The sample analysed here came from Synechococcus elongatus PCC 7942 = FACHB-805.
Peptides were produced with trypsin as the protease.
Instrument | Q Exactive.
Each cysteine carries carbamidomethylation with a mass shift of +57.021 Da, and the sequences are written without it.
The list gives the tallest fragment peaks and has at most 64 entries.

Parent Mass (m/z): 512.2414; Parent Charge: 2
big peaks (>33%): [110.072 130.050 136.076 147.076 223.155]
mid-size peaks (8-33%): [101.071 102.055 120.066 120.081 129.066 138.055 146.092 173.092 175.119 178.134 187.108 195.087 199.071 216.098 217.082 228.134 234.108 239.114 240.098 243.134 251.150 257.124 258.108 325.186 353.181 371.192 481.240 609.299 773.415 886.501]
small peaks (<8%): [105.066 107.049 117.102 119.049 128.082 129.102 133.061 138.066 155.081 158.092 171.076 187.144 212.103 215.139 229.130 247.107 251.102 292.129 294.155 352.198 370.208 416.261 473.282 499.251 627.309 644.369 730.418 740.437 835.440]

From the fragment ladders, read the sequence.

Neutral mass 1022.468 Da (precursor m/z 512.2414, 2+).

In the b series, reading runs from the N-terminus and begins at a proton (1.007):
b2 257.124: +256.117 = a mass that would fit Q + Q
b3 370.208: +113.084 = L/I
b4 499.251: +129.043 = E
b5 627.309: +128.058 = Q
Last b ion to MH+ minus water: 378.16 = residues left unassigned

These singly charged ions give only part of the sequence: [256.117 Da]LEQ[378.16 Da]. L is written for L/I.

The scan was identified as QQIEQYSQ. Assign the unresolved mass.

256.117 = QQ (calculated 256.117)
378.16 = YSQ (calculated 378.154)
The whole peptide comes to 1022.467 Da, against 1022.468 measured.

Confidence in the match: high
Assignments: {"y1": 147.076, "y2": 234.108, "b2": 257.124, "b3": 370.208, "b4": 499.251, "b5": 627.309, "y1-H2O": 129.066, "y1-NH3": 130.050, "y2-H2O": 216.098, "y2-NH3": 217.082, "b2-H2O": 239.114, "b2-NH3": 240.098, "b3-H2O": 352.198, "b3-NH3": 353.181, "b4-H2O": 481.240, "b5-H2O": 609.299, "a1": 101.071, "a2": 229.130, "IE-CO internal": 215.139, "IE internal": 243.134, "YS internal": 251.102, "EQ internal": 258.108, "QY internal": 292.129, "QIE internal": 371.192, "E immonium": 102.055, "Y immonium": 136.076}